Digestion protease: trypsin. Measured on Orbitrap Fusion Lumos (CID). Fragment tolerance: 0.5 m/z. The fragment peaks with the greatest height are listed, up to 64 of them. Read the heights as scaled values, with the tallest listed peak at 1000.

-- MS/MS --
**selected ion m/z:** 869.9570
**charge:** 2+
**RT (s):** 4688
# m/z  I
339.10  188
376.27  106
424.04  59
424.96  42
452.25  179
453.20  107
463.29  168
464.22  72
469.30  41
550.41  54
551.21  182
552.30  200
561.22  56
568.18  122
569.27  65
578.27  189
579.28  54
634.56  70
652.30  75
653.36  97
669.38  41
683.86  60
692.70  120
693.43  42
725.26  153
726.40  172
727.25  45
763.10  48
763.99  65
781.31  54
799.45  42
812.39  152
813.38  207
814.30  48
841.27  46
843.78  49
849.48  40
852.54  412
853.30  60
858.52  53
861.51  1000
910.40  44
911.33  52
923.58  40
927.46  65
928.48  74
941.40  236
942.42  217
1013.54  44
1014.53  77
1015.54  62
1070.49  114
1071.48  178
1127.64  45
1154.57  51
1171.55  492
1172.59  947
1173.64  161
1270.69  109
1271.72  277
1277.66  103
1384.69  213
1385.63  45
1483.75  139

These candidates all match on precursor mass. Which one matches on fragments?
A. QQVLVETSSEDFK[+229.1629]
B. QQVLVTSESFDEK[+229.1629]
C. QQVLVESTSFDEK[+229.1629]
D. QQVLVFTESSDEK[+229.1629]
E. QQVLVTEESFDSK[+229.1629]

(E)

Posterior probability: 99%
Annotated peaks: y1 at 376.27; y2 at 463.29; y3 at 578.27; y4 at 725.26; y5 at 812.39; y6 at 941.40; y7 at 1070.49; y8 at 1171.55; y9 at 1270.69; b4 at 469.30; b5 at 568.18; b6 at 669.38; b8 at 927.46; b9 at 1014.53; y3-NH3 at 561.22; y8-NH3 at 1154.57; b3-NH3 at 339.10; b4-NH3 at 452.25; b5-H2O at 550.41; b5-NH3 at 551.21; b6-NH3 at 652.30; b7-NH3 at 781.31; b8-NH3 at 910.40; y2 isotope at 464.22; y3 isotope at 579.28; b9 isotope at 1015.54